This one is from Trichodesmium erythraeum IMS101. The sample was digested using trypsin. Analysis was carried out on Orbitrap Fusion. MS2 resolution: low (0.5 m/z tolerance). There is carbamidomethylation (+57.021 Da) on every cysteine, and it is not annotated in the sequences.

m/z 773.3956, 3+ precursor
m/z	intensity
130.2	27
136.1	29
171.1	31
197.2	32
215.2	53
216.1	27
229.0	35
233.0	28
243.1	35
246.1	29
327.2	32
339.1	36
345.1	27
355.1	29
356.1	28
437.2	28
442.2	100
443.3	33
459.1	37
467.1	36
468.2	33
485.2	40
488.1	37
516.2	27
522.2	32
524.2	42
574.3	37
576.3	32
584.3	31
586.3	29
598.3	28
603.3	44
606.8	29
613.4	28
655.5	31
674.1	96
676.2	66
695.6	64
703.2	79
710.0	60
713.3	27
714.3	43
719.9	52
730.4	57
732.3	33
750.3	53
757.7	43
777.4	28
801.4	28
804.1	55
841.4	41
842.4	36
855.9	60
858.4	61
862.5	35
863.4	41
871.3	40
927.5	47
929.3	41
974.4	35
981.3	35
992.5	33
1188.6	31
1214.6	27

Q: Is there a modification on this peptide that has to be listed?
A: No, nothing to report.

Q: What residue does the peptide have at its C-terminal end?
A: Lysine (K)

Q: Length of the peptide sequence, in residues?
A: The peptide has 20 residues.

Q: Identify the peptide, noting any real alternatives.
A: LEDTYGAIIEQNLQQCPVVK
Certainty: 0.99
Also possible: none in contention

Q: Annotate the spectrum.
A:
136.1: Imm-Y
243.1: b2
246.1: y2
327.2: y3-H2O
345.1: y3
442.2: y4
443.3: y4 13C
459.1: b4
713.3: y6-NH3
730.4: y6
732.3: b7-H2O
750.3: b7
858.4: y7
863.4: b8
981.3: y17²⁺

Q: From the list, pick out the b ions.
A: b2, b4, b7 and b8.

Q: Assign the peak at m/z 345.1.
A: m/z 345.1 = y3; the last 3 residues (VVK), charge 1+.